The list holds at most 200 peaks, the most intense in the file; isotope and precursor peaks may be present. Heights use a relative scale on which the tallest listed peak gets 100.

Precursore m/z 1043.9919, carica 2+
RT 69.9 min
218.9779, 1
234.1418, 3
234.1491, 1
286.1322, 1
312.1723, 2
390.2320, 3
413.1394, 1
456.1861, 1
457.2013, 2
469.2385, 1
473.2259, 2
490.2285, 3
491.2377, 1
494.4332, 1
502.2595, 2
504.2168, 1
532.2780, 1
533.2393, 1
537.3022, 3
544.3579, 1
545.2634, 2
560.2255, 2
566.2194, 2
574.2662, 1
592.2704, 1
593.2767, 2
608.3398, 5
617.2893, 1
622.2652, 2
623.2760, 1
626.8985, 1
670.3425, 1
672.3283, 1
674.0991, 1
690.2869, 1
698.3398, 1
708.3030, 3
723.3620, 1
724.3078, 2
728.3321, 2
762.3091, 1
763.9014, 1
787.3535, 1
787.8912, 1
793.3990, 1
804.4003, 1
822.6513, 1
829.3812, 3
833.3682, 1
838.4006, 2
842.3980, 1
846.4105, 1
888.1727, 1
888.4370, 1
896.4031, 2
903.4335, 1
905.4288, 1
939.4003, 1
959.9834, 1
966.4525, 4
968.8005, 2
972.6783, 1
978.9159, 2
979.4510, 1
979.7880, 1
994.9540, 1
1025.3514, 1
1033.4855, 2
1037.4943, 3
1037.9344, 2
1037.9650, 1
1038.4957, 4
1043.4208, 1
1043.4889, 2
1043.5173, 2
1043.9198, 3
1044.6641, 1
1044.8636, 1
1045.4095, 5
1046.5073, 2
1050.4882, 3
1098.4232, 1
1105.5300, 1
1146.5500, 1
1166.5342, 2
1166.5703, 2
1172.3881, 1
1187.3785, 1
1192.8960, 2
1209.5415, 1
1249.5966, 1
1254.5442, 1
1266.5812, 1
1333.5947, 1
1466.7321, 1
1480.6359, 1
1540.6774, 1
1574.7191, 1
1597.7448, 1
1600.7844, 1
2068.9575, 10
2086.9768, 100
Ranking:
* FGGEVMSLTQAQN(+0.98)DAFGVSK	90%
* FGGEVMSLTQAQ(+0.98)NDAFGVSK	5%
Same sequence; the site is what is uncertain.
Modifications: deamidation on N13; Theoretical neutral mass: 2085.9677 Da; Precursor error: +0.7 ppm; Share of listed intensity explained: 56%; Cleavages seen: 12 of 19; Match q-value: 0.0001; From protein: TonB-linked outer membrane protein, SusC/RagA family (SAMN05444388_10228, A0A1M5IBV6); Organism: Flavobacterium johnsoniae; Measured neutral mass: 2085.969 Da; Residues the ladder does not order: F1-V5, T9-Q10, G17-V18, S19-K20
Peaks accounted for (first sequence): {"2086.98": "prec", "608.34": "y6", "966.45": "y9", "537.30": "y5", "390.23": "y4", "1050.49": "b10", "1037.49": "y10", "708.30": "b7", "234.14": "y2", "490.23": "b5", "838.40": "y8", "1033.49": "b10-NH3", "690.29": "b7-H2O", "723.36": "y7", "1466.73": "y14", "574.27": "y11-H2O 2+", "1249.60": "b12", "1266.58": "y12", "1597.74": "y15"}

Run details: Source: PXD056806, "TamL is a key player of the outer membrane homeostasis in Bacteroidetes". The sample was taken from Flavobacterium johnsoniae. Experimental condition: medium: CYE medium. The protease here was trypsin. The mass spectrometer was timsTOF Pro.